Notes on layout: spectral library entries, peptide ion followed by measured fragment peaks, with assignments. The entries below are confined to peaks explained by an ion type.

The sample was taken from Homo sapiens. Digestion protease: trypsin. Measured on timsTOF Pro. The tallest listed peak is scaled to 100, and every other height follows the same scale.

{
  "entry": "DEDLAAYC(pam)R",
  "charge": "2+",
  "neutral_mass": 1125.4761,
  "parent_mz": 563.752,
  "peak_list": [[217.084, 6, "a(2)+"], [245.079, 9, "b(2)+"], [300.157, 2, "internal DLA"], [310.123, 1, "internal YC(pam)-CO"], [332.141, 6, "y(2)-NH3+"], [338.118, 1, "internal YC(pam)"], [342.094, 6, "b(3)-H2O+"], [349.167, 4, "y(2)+"], [360.105, 39, "b(3)+"], [445.193, 3, "a(4)+"], [473.190, 4, "b(4)+"], [495.204, 5, "y(3)-NH3+"], [512.230, 24, "y(3)+"], [516.232, 2, "a(5)+"], [544.224, 3, "b(5)+"], [566.239, 2, "y(4)-NH3+"], [583.268, 57, "y(4)+"], [615.263, 1, "b(6)+"], [637.280, 3, "y(5)-NH3+"], [654.306, 100, "y(5)+"], [767.387, 26, "y(6)+"], [864.402, 2, "y(7)-H2O+"], [882.413, 33, "y(7)+"]]
}
Probability: 99%